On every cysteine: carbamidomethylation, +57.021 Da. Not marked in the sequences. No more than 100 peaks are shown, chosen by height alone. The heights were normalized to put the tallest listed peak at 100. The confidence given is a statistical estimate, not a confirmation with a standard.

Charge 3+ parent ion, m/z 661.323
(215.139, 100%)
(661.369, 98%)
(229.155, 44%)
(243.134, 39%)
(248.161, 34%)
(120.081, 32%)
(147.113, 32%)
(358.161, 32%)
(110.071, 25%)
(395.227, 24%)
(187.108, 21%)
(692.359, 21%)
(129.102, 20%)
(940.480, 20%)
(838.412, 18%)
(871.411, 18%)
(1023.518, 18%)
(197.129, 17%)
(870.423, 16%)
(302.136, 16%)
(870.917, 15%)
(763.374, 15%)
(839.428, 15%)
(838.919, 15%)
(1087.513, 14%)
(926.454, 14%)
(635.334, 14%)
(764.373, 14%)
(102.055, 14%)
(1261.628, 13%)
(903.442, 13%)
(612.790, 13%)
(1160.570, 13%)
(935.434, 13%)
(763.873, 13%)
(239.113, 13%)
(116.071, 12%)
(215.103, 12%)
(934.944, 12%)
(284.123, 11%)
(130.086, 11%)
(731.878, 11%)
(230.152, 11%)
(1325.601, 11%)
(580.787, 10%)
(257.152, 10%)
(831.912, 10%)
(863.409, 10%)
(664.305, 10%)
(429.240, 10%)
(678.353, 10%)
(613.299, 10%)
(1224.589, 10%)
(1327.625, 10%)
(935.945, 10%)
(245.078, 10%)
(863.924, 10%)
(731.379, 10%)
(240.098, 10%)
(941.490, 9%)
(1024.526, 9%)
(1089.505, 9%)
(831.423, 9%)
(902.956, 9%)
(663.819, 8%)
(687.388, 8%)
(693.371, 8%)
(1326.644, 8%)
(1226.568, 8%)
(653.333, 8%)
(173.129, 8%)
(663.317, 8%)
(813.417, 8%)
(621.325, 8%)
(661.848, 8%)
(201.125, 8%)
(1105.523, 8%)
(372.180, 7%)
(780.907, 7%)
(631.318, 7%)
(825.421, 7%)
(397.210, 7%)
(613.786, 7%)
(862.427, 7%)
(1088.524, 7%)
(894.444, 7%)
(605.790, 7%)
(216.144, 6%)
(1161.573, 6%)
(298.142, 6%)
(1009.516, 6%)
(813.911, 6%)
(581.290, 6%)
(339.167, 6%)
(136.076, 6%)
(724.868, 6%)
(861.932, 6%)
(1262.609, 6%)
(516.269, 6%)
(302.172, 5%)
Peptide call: LEDVSITHM[Oxidation]TFGPE[Methyl]FTK
P(correct): 80%
Precursor neutral mass: 1980.947 Da
Peaks accounted for: 102.055 = Imm-E; 110.071 = Imm-H; 116.071 = y2-NH3++; 120.081 = Imm-F; 129.102 = y1-H2O+; 130.086 = y1-NH3+; 147.113 = y1+; 173.129 = int. SI-CO; 187.108 = int. VS; 201.125 = int. SI; 215.103 = int. DV; 215.139 = a2+; 216.144 = a2+ isotope; 230.152 = y2-H2O+; 239.113 = int. TH; 243.134 = b2+; 245.078 = int. ED; 248.161 = y2+; 284.123 = int. DVS-H2O; 298.142 = int. GPE[Methyl]; 302.136 = int. DVS; 302.172 = int. SIT; 358.161 = b3+; 395.227 = y3+; 580.787 = y10-CH4SO++; 581.290 = y10-CH4SO++ isotope; 612.790 = y10++; 631.318 = y11-CH4SO++; 635.334 = y5+; 663.317 = y11++; 663.819 = y11++ isotope; 692.359 = y6+; 763.374 = y13++; 763.873 = y13++ isotope; 764.373 = y13++ 2nd isotope; 870.423 = y15++; 870.917 = y15++ isotope; 934.944 = y16++; 940.480 = y8+; 941.490 = y8+ isotope; 1023.518 = y9-CH4SO+; 1024.526 = y9-CH4SO+ isotope; 1087.513 = y9+; 1088.524 = y9+ isotope; 1160.570 = y10-CH4SO+; 1161.573 = y10-CH4SO+ isotope; 1224.589 = y10+; 1261.628 = y11-CH4SO+

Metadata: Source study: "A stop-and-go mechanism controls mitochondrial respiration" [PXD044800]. The sample material stems from Saccharomyces cerevisiae. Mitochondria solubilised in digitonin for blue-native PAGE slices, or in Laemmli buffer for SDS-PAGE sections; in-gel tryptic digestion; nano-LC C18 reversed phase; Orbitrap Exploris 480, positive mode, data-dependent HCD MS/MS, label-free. The sample: material: mitochondria. Protease for the digest: trypsin. The instrument was Orbitrap Exploris 480.